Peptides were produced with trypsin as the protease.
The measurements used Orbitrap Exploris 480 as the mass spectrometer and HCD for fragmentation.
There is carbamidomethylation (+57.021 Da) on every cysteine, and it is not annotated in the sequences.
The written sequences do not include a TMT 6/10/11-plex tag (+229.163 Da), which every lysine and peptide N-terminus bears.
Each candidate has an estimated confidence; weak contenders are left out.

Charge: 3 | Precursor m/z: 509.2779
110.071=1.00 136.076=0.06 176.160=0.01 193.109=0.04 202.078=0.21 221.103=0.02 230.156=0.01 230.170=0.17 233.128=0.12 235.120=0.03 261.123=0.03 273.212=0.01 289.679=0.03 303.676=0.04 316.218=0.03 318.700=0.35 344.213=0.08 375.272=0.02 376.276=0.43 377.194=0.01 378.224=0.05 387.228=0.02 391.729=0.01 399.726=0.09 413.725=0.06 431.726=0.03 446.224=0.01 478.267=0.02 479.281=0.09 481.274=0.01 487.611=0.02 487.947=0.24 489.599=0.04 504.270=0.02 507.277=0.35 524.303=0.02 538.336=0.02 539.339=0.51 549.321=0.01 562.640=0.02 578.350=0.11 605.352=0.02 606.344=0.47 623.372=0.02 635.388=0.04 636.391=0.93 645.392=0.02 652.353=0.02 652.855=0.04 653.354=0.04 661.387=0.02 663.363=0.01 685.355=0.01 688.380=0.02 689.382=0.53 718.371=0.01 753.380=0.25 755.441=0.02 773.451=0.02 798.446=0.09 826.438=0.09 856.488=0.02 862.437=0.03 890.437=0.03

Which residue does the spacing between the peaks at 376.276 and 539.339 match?
Gap of 163.063 observed, consistent with residue mass 163.063 for tyrosine (Y).

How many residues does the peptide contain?
8 residues.

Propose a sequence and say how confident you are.
NYVM[Oxidation]HPYK
Certainty: high

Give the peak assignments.
ion	m/z
H immonium	110.071
Y immonium	136.076
tag ion	230.170
PY-CO internal	233.128
HP internal	235.120
PY internal	261.123
a1	316.218
y3++	318.700
b1	344.213
y1	376.276
y4++	387.228
a2	479.281
precursor-CH4SO+++	487.947
b2	507.277
y2	539.339
a3	578.350
b3	606.344
y3	636.391
b4-CH4SO	689.382
b4	753.380
y4-H2O	755.441
y4	773.451
b5-CH4SO	826.438
y5-CH4SO	856.488
b5	890.437